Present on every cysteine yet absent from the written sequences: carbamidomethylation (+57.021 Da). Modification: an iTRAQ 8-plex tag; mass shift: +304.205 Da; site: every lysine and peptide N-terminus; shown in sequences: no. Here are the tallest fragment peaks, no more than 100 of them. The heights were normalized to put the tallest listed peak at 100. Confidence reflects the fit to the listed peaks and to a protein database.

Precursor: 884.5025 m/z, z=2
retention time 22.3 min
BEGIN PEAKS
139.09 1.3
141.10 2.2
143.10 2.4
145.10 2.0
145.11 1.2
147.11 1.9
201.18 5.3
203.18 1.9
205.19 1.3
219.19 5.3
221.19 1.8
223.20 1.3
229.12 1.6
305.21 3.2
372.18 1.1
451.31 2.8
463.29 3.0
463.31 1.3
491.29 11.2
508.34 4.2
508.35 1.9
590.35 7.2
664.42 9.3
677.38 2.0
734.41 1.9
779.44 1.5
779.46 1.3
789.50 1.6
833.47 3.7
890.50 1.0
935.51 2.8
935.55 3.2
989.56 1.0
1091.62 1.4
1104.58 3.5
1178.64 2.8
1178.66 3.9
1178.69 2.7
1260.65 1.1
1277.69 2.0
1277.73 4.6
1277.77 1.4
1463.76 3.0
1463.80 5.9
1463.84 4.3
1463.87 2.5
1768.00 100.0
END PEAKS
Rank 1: WVSGVGVDGVGK
Match confidence: high
Mods: only the fixed ones
Calculated mass: 1767.0140 Da
Error: -13.3 ppm
Protein match: Ribulose bisphosphate carboxylase/oxygenase activase, chloroplastic (Ahy_B07g087748, A0A444YCV9)
Species: Arachis hypogaea
Order not fixed by the main ion series: G9-V10
Peak identities: intact tag = 305.21, y1 = 451.31, a1 = 463.29, b1 = 491.29, y2 = 508.34, b2 = 590.35, y4 = 664.42, b3 = 677.38, b4 = 734.41, y5 = 779.46, b5 = 833.47, b6 = 890.50, y7 = 935.55, b7 = 989.56, y9 = 1091.62, b8 = 1104.58, y10 = 1178.66, b10 = 1260.65, y11 = 1277.73, p = 1768.00

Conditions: Sampled organism(s): Arachis hypogaea. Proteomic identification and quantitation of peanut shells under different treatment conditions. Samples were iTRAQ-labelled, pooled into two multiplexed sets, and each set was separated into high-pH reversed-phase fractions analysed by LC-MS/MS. Sample conditions: run type: fraction series; material: shell; extract: high-pH reversed-phase peptide fraction; itraq channels: mixed treatment conditions. Peptides were generated by digestion with trypsin. Spectra were acquired on TripleTOF 5600.